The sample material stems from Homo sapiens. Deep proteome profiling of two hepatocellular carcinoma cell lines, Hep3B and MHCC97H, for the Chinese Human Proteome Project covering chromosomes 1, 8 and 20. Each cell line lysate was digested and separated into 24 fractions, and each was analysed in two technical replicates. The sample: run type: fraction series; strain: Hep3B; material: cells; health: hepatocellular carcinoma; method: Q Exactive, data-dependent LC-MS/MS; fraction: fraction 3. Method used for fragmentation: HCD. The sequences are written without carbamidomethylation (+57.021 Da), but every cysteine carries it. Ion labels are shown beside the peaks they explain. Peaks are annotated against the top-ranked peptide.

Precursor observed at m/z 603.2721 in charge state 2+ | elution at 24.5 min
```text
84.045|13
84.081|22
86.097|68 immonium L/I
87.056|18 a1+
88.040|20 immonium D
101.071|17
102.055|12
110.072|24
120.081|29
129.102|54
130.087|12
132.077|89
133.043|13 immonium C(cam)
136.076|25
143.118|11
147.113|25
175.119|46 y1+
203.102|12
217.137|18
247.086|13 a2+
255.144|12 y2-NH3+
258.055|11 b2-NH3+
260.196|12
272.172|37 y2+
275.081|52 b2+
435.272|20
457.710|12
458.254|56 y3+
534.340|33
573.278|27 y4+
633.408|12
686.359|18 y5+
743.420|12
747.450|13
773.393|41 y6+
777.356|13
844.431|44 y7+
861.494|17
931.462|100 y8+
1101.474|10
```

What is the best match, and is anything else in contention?
NCSASLDWPR
Confidence: 99%
Close rivals: none